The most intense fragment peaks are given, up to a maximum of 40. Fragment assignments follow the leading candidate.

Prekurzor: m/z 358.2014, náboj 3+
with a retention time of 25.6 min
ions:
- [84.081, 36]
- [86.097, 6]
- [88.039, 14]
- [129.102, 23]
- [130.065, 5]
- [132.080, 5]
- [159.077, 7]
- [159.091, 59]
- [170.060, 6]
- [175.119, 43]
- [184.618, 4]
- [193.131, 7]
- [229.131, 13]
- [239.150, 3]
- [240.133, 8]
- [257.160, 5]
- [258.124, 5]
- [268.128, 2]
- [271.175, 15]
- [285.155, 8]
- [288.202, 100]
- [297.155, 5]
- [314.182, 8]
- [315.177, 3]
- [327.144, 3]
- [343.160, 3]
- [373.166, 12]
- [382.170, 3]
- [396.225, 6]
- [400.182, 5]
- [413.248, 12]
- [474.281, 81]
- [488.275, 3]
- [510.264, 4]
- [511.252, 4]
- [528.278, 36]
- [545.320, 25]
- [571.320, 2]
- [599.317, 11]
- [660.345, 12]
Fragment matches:
84.081,imm. K-NH3
86.097,imm. L/I
88.039,imm. D
159.091,imm. W
175.119,y1
229.131,y3-NH3^2
239.150,b2-H2O
240.133,b2-NH3
257.160,b2
258.124,int AW
271.175,y2-NH3
285.155,int QGV
288.202,y2
297.155,b3-NH3
314.182,b3
343.160,int GVDA
396.225,b4-NH3
400.182,int QGVD
413.248,b4
474.281,y3
510.264,b5-H2O
511.252,b5-NH3
528.278,b5
545.320,y4
571.320,a6
599.317,b6
660.345,y5
Best hit: KQGVDAWLR
ID confidence: 0.99
Modifications: none | Formula: C48H77N15O13 | Calculated mass: 1071.5825 Da | Share of listed intensity explained: 86% | Bond coverage: 7 of 8 | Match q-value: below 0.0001 | From protein: Uncharacterized protein (SMACR_01567, A0A8S9A1I9) | Residues: 777-785 | Residues the ladder does not order: K1-Q2

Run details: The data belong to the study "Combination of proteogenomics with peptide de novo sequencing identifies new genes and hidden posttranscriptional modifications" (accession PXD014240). Biological source: Sordaria macrospora. Sample details: strain: R19027 (wild type); genotype: wild type; genome: PRJNA391581; material: mycelium; time: 7 days; medium: BMM liquid medium; method: trypsin digestion, pH 8. Proteins were subjected to digestion with trypsin.